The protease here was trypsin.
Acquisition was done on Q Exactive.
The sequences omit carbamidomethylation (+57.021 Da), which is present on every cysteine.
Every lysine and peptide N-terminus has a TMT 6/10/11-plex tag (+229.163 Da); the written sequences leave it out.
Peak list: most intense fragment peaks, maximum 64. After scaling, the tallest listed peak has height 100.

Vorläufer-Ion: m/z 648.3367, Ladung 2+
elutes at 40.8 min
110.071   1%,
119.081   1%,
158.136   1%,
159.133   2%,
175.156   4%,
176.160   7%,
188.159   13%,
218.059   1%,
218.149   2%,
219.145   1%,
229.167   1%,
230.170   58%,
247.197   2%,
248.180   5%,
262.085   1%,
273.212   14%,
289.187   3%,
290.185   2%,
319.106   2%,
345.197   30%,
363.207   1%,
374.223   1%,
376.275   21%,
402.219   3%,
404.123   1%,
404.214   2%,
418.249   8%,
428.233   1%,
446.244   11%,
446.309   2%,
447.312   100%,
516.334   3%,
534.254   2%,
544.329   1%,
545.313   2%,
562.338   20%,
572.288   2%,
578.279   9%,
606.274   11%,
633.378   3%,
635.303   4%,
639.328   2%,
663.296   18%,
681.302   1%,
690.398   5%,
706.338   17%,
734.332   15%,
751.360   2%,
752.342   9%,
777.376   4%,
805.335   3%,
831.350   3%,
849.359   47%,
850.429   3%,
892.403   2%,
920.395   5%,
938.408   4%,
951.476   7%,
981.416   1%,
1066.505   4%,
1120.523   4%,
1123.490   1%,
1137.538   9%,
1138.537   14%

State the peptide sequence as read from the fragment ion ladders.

The neutral mass calculated from the precursor m/z 648.3367 and charge 2+ is 1294.659 Da.

We read the y series from the C-terminus, starting from water plus a proton (19.018):
y1 376.275: +357.257 = K(+229.16)
y2 447.312: +71.037 = A
y3 562.338: +115.026 = a mass that would fit D
y4 633.378: +71.040 = A
y5 690.398: +57.020 = G
y6 850.429: +160.031 = C(+57.02)
y7 951.476: +101.047 = T
Subtracting the last y ion from MH+: 344.19 = D with the terminal +229.16

b-ion ladder, read starting at the N-terminus, from a single proton (1.007):
b1 345.197: +344.190 = D with the terminal +229.16
b2 446.244: +101.047 = T
b3 606.274: +160.030 = C(+57.02)
b4 663.296: +57.022 = G
b5 734.332: +71.036 = A
b6 849.359: +115.027 = a mass that would fit D
b7 920.395: +71.036 = A
MH+ - H2O - last b ion: 357.26 = K(+229.16)

From these steps alone: DTCGA<115.027>AK.

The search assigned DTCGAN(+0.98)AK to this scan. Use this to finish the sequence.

115.027 Da is N(+0.98), whose residues add up to 115.027.
The peptide's calculated mass is 1294.659 Da.

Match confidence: 99%
Ions assigned: 218.06 [internal-CG], 230.17 [intact tag], 262.09 [internal-TC], 319.11 [internal-TCG], 345.20 [b1], 376.28 [y1], 404.12 [internal-CGAN(+0.98)], 418.25 [a2], 428.23 [b2-H2O], 446.24 [b2], 447.31 [y2], 544.33 [y3-H2O], 545.31 [y3-NH3], 562.34 [y3], 578.28 [a3], 606.27 [b3], 633.38 [y4], 635.30 [a4], 639.33 [precursor-H2O++], 663.30 [b4], 690.40 [y5], 706.34 [a5], 734.33 [b5], 831.35 [b6-H2O], 849.36 [b6], 850.43 [y6], 892.40 [a7], 920.40 [b7], 951.48 [y7]